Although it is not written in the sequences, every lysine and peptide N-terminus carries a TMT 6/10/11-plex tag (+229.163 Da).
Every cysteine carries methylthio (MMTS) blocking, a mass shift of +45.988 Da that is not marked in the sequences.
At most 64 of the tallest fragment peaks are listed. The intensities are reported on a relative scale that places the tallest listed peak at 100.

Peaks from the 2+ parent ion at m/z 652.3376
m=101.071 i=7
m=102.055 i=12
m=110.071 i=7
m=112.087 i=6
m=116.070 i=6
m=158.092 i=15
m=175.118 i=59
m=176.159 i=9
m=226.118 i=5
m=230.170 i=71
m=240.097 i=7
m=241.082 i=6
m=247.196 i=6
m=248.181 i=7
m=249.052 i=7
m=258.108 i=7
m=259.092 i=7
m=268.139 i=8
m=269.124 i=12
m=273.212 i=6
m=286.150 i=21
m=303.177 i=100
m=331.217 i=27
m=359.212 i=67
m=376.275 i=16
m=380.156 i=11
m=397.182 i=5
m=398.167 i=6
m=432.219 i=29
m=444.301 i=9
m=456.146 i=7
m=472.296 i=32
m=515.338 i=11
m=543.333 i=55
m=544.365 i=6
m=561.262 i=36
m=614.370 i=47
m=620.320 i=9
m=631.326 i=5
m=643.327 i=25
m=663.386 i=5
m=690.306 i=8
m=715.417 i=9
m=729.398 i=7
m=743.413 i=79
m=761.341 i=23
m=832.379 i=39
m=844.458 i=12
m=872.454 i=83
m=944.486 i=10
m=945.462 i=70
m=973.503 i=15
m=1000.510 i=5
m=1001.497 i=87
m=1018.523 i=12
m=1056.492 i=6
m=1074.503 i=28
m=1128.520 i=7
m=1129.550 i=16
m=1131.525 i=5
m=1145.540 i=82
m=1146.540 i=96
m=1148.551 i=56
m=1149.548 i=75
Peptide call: Q[Deamidated]LAAEEEQR
Match confidence: 0.99
Elemental formula: C51[13C]4H91N14[15N]O21
Monoisotopic mass: 1302.6618 Da
Source protein: Plectin (Plec, Q9QXS1)
Protein positions: 2119-2127
Observed mass: 1302.661 Da
Ion assignments:
* 101.07 = imm Q
* 102.06 = imm E
* 112.09 = imm R-NH3
* 158.09 = y1-NH3
* 175.12 = y1
* 230.17 = tag ion
* 240.10 = internal EQ-H2O
* 241.08 = internal EE-H2O
* 258.11 = internal EQ
* 259.09 = internal EE
* 286.15 = y2-NH3
* 303.18 = y2
* 331.22 = a1
* 359.21 = b1
* 432.22 = y3
* 444.30 = a2
* 472.30 = b2
* 515.34 = a3
* 543.33 = b3
* 561.26 = y4
* 614.37 = b4
* 643.33 = parent-H2O^2+
* 690.31 = y5
* 715.42 = a5
* 743.41 = b5
* 761.34 = y6
* 832.38 = y7
* 844.46 = a6
* 872.45 = b6
* 945.46 = y8
* 973.50 = a7
* 1001.50 = b7
* 1129.55 = b8

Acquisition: Organism(s): Mus musculus. Sample details: strain: C57BL/6J; material: quadriceps muscle; extract: TiO2 phosphopeptide enrichment (acetyl-lysine flow-through); sex: female; mixed groups: young, aged, aged + Corylin, pooled reference. Cleavage enzyme: trypsin. Acquisition instrument: Orbitrap Fusion Lumos.